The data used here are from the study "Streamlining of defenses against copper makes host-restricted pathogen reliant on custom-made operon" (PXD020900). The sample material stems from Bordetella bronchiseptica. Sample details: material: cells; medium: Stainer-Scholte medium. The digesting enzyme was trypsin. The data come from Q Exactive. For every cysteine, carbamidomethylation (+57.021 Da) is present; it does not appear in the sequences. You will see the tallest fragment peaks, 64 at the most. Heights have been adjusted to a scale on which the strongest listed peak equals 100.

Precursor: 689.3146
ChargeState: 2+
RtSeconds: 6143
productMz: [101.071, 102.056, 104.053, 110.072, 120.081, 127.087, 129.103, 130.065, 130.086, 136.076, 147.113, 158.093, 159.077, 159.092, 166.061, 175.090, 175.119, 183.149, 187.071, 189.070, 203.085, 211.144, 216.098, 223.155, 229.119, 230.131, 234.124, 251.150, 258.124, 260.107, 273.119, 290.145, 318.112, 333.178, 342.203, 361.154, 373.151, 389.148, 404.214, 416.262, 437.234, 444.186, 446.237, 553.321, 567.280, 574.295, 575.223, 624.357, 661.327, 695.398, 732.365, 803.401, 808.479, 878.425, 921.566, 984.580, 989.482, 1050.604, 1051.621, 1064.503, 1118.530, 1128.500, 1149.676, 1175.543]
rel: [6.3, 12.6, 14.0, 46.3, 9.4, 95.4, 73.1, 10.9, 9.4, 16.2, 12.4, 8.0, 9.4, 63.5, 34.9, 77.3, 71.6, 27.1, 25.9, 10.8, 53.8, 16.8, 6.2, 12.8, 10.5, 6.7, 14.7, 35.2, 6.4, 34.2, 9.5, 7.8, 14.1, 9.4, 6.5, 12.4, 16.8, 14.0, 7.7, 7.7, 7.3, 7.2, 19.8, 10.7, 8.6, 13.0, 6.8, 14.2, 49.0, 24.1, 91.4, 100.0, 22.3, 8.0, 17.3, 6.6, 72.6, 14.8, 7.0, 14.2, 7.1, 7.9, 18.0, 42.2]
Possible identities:
- AMGEWAASQGVDR	confident, 99%
Mods: none
Elemental formula: C57H88N18O20S
Precursor error: +0.3 ppm
Share of listed intensity explained: 58%
Bonds covered: 10 of 12
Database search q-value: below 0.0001
Source protein: Thiol:disulfide interchange protein DsbA (dsbA, Q7WDP8)
Protein positions: 130-142
Organism: Bordetella bronchiseptica
What each peak is: 175.119: y1; 290.145: y2; 446.237: y4; 574.295: y5; 661.327: y6; 732.365: y7; 803.401: y8; 989.482: y9; 1118.530: y10; 1175.543: y11; 203.085: b2; 260.107: b3; 389.148: b4; 575.223: b5; 158.093: y1-NH3; 273.119: y2-NH3; 175.090: a2; 361.154: a4; 159.077: int(AS); 187.071: int(GE); 189.070: int(MG); 216.098: int(SQ); 230.131: int(WA-CO); 258.124: int(WA); 318.112: int(MGE); 373.151: int(GEW); 444.186: int(GEWA); 101.071: imm. Q; 102.056: imm. E; 104.053: imm. M; 159.092: imm. W
Likely interfering peptide: IHWM[Oxidation]EVYAGEK (2+, m/z 689.83): 147.113: y1; 251.150: b2; 333.178: y3; 404.214: y4; 567.280: y5; 1128.500: y9